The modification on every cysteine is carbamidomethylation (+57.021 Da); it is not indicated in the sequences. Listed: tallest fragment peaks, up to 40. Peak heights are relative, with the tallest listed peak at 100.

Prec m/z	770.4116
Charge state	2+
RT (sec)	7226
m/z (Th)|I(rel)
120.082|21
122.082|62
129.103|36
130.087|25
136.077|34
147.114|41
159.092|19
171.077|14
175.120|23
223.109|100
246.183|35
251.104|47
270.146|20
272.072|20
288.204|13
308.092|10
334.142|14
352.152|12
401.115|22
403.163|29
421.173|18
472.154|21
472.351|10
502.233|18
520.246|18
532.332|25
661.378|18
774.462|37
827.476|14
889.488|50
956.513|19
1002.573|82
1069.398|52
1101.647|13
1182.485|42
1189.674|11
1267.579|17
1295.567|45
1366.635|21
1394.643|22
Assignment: SYTSVIDLEMILR
Estimated probability: 99%
Molecular formula: C68H114N16O22S; Theoretical neutral mass: 1538.8014 Da; Backbone bonds with an ion: 10 of 12; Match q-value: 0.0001; Precursor neutral mass: 1538.809 Da; Residues the ladder does not order: S1-Y2, M10-I11
Assignments:
ion	m/z
Y immonium	136.077
y1+	175.120
a2+	223.109
b2+	251.104
y2+	288.204
b3-H2O+	334.142
b3+	352.152
b4-H2O+	421.173
b5-H2O+	520.246
y4+	532.332
y5+	661.378
y6+	774.462
y7+	889.488
y8+	1002.573
y9+	1101.647

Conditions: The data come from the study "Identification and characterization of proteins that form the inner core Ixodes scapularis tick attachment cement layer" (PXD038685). Organisms in this study: Ixodes scapularis and Oryctolagus cuniculus. The study identifies proteins forming the inner core layer of Ixodes scapularis attachment cement, aiming to find targets whose disruption would prevent tick feeding. Cement was isolated by laser-capture microdissection from cryosections of rabbit skin biopsies at sites where adult female ticks had been attached for 6 h or 24 h, and proteins were identified by LC-MS/MS, with unfed tick mouthparts used for comparison. Peptides were generated by digestion with trypsin. The mass spectrometer used for acquisition was Q Exactive HF.